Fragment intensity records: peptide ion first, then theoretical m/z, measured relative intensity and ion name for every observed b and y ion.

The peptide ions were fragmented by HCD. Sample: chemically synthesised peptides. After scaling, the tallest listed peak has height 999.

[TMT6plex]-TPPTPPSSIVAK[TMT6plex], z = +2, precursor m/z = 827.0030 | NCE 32
331.218 (340)[b1] 376.276 (60)[y1] 447.313 (60)[y2] 514.321 (210)[y8++]
546.381 (50)[y3] 613.371 (20)[y10++] 626.371 (110)[b4] 659.465 (20)[y4]
661.898 (999)[y11++] 746.497 (20)[y5] 833.529 (20)[y6] 930.582 (40)[y7]
1027.635 (250)[y8] 1107.625 (10)[b9] 1128.683 (30)[y9] 1206.693 (10)[b10]
1225.735 (60)[y10] 1277.730 (10)[b11] 1322.788 (260)[y11]

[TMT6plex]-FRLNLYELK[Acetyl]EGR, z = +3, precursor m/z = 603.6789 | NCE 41
175.119 (340)[y1] 232.140 (999)[y2] 267.173 (250)[b2++] 322.690 (50)[y5++]
361.183 (260)[y3] 377.239 (90)[b1] 380.737 (240)[b4++] 437.279 (110)[b5++]
518.811 (240)[b6++] 531.289 (440)[y4] 583.332 (969)[b7++] 639.874 (360)[b8++]
644.373 (649)[y5] 716.899 (60)[y11++] 724.927 (190)[b9++] 760.467 (70)[b4]
773.415 (689)[y6] 789.448 (110)[b10++] 817.959 (110)[b11++] 936.479 (599)[y7]
1049.563 (150)[y8] 1163.605 (100)[y9] 1165.657 (250)[b7] 1276.690 (150)[y10]
1278.741 (100)[b8]

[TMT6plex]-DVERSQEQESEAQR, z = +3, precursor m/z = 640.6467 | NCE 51
175.119 (989)[y1] 303.178 (90)[y2] 345.197 (999)[b1] 365.208 (100)[b4++]
374.215 (360)[y3] 408.724 (50)[b5++] 444.266 (519)[b2] 472.754 (70)[b6++]
503.257 (70)[y4] 537.275 (200)[b7++] 573.308 (490)[b3] 590.289 (220)[y5]
601.304 (130)[b8++] 665.825 (60)[b9++] 719.332 (90)[y6] 816.441 (40)[b5]
847.390 (70)[y7] 976.433 (40)[y8] 1191.524 (50)[y10]